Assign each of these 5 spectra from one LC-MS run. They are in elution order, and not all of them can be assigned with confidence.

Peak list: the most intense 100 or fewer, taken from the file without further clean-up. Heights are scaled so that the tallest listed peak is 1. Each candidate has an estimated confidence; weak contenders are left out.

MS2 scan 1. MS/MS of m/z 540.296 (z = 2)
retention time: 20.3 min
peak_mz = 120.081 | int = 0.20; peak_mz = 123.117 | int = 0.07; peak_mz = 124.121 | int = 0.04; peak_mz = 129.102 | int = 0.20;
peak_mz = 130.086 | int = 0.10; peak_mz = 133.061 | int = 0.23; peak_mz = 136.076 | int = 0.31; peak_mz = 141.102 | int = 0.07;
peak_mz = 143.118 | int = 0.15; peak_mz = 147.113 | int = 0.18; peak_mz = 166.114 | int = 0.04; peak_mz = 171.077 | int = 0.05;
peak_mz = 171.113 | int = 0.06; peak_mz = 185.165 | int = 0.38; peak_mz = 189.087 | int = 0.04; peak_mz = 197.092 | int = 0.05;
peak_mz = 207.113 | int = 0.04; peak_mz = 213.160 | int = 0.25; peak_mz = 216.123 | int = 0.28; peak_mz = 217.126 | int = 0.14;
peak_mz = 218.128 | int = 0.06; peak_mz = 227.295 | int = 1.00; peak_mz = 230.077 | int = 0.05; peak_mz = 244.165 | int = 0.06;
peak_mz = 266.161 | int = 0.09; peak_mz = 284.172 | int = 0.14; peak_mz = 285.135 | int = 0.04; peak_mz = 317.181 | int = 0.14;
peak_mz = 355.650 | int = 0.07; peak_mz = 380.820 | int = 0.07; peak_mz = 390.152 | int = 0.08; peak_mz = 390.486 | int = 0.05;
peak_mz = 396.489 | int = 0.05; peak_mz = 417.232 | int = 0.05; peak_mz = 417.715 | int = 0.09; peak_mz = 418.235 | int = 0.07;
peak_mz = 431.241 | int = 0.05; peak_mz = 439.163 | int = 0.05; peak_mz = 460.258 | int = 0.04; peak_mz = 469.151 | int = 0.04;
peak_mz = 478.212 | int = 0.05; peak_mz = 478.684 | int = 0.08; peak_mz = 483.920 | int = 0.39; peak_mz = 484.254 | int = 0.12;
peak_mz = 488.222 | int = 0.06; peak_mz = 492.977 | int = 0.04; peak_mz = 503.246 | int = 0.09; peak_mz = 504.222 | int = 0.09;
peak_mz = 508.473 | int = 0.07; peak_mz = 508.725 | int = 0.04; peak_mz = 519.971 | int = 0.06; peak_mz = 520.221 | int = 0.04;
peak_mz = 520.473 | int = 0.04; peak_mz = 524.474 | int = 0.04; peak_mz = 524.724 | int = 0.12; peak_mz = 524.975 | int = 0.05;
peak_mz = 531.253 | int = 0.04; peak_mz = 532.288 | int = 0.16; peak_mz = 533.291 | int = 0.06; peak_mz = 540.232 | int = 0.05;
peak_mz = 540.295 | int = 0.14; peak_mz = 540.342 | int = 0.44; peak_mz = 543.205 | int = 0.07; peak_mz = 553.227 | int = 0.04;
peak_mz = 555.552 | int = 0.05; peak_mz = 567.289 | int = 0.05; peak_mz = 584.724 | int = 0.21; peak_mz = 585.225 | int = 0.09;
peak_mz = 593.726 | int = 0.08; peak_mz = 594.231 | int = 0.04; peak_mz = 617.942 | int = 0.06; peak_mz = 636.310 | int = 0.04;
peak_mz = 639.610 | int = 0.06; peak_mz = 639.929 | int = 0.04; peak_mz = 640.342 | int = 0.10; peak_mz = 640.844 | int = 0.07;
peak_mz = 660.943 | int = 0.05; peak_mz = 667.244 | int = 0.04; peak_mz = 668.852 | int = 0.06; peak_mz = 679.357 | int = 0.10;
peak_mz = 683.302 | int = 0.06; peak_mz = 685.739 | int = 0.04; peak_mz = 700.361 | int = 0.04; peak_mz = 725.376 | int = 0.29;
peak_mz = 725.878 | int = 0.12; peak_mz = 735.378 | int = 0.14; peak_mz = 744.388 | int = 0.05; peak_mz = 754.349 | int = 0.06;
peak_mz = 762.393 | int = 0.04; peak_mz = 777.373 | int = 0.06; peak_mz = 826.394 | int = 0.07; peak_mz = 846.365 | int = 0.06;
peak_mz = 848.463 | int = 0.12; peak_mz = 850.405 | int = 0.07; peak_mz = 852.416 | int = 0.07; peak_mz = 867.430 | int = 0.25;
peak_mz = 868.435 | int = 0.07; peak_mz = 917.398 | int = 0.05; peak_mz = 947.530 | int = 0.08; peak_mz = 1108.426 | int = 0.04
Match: VILGAHQEVN
Assignment confidence: 85%
Formula: C47H78N14O15
Peak assignments:
133.061  y1
185.165  a2
213.160  b2
540.295  precursor++
754.349  y7
848.463  b8
850.405  y8-NH3
867.430  y8
868.435  y8 M+1
947.530  b9

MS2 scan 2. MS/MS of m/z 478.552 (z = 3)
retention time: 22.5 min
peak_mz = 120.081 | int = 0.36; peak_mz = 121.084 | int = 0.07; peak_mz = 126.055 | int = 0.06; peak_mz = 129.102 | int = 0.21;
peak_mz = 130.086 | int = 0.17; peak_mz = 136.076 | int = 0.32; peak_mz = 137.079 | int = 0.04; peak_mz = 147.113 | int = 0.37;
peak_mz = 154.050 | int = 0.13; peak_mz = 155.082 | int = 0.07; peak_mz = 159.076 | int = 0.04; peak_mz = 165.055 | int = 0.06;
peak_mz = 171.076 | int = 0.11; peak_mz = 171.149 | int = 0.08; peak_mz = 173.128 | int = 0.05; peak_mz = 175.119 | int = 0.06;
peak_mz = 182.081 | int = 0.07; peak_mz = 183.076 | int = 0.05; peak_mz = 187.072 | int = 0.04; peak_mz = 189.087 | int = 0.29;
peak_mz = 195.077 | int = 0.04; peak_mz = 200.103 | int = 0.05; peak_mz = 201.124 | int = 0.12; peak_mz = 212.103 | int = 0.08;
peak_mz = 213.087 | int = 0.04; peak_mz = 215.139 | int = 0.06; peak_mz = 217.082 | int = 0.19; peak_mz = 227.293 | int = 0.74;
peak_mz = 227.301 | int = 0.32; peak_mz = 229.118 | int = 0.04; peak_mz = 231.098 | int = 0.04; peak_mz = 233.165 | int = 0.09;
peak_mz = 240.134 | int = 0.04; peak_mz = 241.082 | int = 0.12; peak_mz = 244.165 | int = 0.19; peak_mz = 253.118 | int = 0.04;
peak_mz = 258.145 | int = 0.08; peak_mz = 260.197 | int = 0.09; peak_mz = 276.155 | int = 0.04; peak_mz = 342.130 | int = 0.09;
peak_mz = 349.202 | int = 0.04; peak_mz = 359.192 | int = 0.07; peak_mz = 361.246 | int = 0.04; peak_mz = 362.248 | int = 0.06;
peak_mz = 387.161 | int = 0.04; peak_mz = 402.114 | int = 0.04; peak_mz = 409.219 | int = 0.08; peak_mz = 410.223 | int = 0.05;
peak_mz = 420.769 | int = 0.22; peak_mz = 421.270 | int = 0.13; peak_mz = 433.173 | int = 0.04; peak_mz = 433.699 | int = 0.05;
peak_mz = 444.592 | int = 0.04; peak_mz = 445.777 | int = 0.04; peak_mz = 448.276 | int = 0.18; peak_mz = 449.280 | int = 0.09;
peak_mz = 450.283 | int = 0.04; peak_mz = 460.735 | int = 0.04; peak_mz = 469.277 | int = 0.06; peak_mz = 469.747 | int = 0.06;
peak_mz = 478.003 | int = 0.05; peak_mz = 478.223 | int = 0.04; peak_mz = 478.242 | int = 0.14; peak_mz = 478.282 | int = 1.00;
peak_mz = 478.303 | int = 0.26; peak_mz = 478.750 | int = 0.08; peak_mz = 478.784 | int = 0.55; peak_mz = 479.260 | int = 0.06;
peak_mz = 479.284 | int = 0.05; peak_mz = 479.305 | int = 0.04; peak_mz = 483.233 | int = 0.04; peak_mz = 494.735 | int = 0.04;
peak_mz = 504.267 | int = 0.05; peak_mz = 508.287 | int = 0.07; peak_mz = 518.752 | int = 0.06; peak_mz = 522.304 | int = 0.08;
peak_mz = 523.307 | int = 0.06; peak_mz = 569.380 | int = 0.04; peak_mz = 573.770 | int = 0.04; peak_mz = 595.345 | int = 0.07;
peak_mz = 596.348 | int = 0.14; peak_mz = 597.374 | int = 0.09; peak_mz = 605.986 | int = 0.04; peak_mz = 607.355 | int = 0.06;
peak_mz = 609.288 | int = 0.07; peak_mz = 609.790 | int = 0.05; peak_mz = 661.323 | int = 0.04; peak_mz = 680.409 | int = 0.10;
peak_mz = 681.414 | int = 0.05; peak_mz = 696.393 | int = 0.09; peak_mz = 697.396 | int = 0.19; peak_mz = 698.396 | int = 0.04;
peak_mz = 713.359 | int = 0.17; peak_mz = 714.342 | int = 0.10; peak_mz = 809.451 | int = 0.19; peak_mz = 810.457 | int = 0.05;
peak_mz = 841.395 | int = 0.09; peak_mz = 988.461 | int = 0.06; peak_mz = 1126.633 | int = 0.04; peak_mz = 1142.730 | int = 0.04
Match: SEASAFGASHHVAY
Assignment confidence: 90%
Formula: C63H88N18O21; From protein: Ras-related protein R-Ras (RRAS, P10301)
Peak assignments:
120.081  imm. F
121.084  imm. F M+1
136.076  imm. Y
137.079  imm. Y M+1
182.081  y1
189.087  a2
217.082  b2
253.118  y2
494.735  y9++
573.770  y11++
609.288  y12++
609.790  y12++ M+1
841.395  y8
988.461  y9

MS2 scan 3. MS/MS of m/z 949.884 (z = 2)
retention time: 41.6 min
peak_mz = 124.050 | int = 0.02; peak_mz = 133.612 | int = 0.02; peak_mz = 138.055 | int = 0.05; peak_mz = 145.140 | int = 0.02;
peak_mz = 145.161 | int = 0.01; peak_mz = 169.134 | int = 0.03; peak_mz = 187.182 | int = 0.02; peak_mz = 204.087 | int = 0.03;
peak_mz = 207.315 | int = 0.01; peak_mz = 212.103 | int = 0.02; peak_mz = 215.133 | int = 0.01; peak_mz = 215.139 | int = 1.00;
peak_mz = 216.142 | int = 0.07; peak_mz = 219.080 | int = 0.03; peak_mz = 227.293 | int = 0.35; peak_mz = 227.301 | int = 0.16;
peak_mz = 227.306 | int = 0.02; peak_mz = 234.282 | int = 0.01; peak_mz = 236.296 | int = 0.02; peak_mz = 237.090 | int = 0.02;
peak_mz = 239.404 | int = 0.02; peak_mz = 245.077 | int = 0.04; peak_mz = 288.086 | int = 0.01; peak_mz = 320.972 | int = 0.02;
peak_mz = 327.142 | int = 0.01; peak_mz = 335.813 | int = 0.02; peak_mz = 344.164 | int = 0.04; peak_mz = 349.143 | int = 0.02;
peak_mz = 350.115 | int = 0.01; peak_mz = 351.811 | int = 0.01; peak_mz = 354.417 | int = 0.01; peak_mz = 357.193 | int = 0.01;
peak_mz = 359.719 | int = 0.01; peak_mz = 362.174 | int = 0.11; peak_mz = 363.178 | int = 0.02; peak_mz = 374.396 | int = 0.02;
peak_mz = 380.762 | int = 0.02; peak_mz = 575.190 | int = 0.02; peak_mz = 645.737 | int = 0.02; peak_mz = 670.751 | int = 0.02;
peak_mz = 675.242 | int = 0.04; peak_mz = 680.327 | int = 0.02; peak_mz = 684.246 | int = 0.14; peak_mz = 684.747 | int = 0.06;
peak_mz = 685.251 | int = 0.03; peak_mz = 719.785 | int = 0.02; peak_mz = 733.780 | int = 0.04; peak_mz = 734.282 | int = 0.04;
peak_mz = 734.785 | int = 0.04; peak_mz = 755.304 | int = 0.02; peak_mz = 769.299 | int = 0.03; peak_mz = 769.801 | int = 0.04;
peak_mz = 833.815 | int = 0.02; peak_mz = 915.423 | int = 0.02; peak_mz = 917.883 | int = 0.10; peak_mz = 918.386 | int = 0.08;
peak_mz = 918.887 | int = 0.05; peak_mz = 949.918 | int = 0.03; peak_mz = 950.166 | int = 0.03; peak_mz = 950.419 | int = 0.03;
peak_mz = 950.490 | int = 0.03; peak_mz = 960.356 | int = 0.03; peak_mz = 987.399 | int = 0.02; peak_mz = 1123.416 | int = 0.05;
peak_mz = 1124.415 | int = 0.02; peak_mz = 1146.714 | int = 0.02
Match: DEEEGRDEYDEVAM(ox)PV
Assignment confidence: 85%
Formula: C77H115N19O35S; From protein: Band 3 anion transport protein (SLC4A1, P02730)
Peak assignments:
215.139  y2
216.142  y2 M+1
219.080  internal AM(ox)
245.077  b2
344.164  y3-H2O
362.174  y3
363.178  y3 M+1
675.242  b11-H2O++
684.246  b11++
684.747  b11++ M+1
685.251  b11++ M+2
733.780  b12++
734.282  b12++ M+1
734.785  b12++ M+2
769.299  b13++
769.801  b13++ M+1
833.815  b14-H2O++
917.883  precursor-CH4SO++
918.386  precursor-CH4SO++ M+1
918.887  precursor-CH4SO++ M+2
960.356  b8
1123.416  b9
1124.415  b9 M+1

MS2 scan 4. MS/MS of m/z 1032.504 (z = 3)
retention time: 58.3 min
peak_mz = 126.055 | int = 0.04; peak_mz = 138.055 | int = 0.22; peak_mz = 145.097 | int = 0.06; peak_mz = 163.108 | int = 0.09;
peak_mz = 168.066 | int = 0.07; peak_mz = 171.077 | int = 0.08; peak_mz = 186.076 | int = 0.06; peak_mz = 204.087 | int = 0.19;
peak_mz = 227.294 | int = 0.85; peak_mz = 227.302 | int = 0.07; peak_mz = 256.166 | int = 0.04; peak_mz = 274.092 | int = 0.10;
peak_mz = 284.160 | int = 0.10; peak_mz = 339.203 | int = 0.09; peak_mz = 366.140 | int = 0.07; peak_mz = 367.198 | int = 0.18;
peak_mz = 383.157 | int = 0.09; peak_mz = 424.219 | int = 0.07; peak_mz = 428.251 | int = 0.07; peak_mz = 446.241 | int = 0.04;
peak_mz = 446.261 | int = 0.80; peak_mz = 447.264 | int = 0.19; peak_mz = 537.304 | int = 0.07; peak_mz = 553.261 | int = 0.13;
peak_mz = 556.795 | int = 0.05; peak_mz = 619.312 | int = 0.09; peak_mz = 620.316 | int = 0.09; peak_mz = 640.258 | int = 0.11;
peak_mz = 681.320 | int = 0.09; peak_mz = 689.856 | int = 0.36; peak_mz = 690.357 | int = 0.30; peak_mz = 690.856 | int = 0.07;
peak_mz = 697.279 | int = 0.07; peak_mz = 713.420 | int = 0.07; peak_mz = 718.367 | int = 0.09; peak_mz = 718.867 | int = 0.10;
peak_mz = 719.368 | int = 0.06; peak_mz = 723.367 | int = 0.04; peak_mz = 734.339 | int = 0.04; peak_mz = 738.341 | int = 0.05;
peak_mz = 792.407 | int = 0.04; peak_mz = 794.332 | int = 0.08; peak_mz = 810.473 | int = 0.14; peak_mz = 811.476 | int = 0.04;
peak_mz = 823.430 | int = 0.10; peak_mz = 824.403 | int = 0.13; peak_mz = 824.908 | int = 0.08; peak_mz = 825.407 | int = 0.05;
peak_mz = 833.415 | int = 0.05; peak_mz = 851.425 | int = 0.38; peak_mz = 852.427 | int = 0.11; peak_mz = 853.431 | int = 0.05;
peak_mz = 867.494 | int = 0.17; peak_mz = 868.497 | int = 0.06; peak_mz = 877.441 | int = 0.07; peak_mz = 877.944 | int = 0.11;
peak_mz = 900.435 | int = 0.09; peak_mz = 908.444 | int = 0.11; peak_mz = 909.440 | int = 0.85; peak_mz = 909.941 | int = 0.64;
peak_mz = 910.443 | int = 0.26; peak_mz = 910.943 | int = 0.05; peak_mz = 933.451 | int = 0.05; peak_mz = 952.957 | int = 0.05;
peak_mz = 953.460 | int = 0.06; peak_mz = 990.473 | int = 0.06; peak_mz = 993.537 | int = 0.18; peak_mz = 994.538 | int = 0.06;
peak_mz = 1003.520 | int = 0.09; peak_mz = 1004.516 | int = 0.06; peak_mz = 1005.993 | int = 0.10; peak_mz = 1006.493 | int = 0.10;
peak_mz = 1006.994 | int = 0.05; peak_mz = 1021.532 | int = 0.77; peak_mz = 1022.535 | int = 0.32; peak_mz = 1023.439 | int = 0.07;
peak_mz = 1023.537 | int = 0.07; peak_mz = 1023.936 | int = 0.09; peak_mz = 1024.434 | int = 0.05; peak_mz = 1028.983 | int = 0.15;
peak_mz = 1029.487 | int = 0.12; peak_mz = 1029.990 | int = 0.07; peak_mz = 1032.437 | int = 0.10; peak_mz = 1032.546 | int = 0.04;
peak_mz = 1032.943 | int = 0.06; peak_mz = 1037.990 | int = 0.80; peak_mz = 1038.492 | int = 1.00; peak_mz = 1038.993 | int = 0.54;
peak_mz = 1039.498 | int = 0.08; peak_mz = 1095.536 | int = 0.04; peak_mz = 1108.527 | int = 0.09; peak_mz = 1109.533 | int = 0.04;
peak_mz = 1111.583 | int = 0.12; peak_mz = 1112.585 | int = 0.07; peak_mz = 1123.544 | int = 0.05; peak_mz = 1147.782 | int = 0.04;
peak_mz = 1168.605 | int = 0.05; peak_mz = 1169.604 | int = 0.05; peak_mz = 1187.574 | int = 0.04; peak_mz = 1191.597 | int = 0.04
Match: none found

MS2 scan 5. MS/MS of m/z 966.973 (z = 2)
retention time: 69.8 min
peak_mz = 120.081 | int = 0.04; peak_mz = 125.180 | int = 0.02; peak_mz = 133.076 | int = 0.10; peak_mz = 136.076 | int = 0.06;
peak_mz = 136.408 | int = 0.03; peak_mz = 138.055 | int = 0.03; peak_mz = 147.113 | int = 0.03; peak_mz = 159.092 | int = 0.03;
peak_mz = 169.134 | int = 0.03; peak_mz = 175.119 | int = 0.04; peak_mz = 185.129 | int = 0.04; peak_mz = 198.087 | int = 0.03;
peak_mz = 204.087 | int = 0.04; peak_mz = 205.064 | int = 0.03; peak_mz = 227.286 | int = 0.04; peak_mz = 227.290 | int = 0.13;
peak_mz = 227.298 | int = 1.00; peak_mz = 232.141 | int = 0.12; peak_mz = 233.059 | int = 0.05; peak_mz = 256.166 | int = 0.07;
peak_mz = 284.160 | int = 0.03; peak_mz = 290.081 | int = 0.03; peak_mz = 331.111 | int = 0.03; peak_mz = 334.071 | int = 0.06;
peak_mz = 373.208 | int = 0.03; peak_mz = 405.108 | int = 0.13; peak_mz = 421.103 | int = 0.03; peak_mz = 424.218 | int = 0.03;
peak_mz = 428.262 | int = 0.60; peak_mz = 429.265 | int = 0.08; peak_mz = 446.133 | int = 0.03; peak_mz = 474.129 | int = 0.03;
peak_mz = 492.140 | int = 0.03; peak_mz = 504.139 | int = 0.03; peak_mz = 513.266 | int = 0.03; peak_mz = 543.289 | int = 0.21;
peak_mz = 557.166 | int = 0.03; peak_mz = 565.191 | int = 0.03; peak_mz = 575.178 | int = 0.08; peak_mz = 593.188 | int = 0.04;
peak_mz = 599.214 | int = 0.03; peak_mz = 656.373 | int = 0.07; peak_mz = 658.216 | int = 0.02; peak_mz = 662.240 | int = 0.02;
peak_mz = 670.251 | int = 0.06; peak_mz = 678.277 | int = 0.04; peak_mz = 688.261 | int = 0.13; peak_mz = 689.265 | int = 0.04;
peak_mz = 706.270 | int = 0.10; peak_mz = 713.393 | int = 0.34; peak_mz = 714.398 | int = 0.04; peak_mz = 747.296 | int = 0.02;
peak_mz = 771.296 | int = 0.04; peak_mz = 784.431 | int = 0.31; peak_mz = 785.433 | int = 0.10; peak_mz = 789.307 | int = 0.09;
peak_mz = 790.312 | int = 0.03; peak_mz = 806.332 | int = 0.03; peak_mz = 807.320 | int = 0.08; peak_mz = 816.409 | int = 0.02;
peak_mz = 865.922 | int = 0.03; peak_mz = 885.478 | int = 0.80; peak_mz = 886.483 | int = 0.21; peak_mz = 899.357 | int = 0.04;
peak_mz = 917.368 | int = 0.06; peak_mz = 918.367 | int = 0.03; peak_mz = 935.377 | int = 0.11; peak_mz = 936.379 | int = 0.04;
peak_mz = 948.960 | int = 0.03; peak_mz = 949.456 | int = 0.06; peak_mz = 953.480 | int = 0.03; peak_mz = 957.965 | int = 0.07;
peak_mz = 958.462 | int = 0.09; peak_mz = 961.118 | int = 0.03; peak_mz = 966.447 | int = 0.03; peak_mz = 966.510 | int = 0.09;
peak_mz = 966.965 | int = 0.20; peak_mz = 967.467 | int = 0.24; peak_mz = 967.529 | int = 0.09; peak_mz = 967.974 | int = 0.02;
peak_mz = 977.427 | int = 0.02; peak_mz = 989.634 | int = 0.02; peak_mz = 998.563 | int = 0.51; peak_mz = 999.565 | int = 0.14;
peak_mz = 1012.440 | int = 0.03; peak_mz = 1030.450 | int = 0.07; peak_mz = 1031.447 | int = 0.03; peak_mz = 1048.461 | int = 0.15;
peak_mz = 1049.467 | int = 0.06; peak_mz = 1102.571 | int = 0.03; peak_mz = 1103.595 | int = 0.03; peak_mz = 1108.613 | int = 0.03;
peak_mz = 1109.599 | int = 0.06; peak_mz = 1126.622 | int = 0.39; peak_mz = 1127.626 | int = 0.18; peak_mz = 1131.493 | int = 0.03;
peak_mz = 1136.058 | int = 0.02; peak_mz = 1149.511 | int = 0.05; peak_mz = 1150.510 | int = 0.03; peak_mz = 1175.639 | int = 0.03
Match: no reliable match

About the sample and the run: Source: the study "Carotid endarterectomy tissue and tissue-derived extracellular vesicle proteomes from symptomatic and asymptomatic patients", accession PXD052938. Source organism: Homo sapiens. Proteins were digested with trypsin. Mass spectrometer Orbitrap Exploris 480, fragmentation HCD.